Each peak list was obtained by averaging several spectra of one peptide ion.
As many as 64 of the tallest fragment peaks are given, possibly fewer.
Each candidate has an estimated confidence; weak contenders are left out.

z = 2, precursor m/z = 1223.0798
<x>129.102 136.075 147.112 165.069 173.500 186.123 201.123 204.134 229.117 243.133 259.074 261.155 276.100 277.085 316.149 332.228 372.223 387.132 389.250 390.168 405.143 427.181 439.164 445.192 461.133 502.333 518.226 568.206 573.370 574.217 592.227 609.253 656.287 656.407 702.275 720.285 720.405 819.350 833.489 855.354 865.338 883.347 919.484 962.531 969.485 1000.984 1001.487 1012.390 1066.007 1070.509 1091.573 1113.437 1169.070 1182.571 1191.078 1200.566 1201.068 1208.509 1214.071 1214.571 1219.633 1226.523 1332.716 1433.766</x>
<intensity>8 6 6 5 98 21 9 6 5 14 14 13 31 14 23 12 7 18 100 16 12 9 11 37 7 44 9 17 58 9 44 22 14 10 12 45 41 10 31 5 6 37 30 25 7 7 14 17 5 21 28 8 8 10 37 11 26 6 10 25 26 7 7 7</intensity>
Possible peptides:
#1 SDLEM(+15.99)QYETLQEELM(+15.99)ALKKN (99%)
Modified residues: oxidation on M5 and oxidation on M15
Elemental formula: C103H169N25O39S2
Calculated monoisotopic mass: 2444.1451 Da
Share of listed intensity explained: 76%
Bonds covered: 16 of 19
Protein match: Keratin, type I cytoskeletal 9 (KRT9, P35527)
Taxon: Homo sapiens
Stretches of unproven order: S1-L3, K19-N20
Interpreted peaks:
y3: 389.250
y5: 573.370
b6: 720.285
b5: 592.227
y4: 502.333
y6: 720.405
b4: 445.192
b7: 883.347
p-64^2: 1191.078
y7: 833.489
int(M(+15.99)Q): 276.100
y9: 1091.573
y10: 1219.633
y8: 962.531
p-17^2: 1214.571
b3: 316.149
int(EM(+15.99)Q-18): 387.132
int(EM(+15.99)QY): 568.206
b8: 1012.390
int(LEM(+15.99)): 390.168
int(EM(+15.99)): 277.085
y16^2 isotope: 1001.487
b6-64: 656.287
int(LE): 243.133
int(EM(+15.99)-18): 259.074
y2: 261.155
b6-18: 702.275
int(EM(+15.99)Q): 405.143
int(M(+15.99)QY): 439.164
p-18^2: 1214.071
b7-64: 819.350
y6-64: 656.407
b4-18: 427.181
b5-18: 574.217
int(DL-28): 201.123
int(LEM(+15.99)Q): 518.226
b9: 1113.437
y11: 1332.716
y16^2: 1000.984
y12: 1433.766
y3-17: 372.223
b10: 1226.523
b10-18: 1208.509
b7-18: 865.338
imm. Y: 136.075
int(DL): 229.117
a7: 855.354

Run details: organism=Homo sapiens. Fragmentation mode: HCD.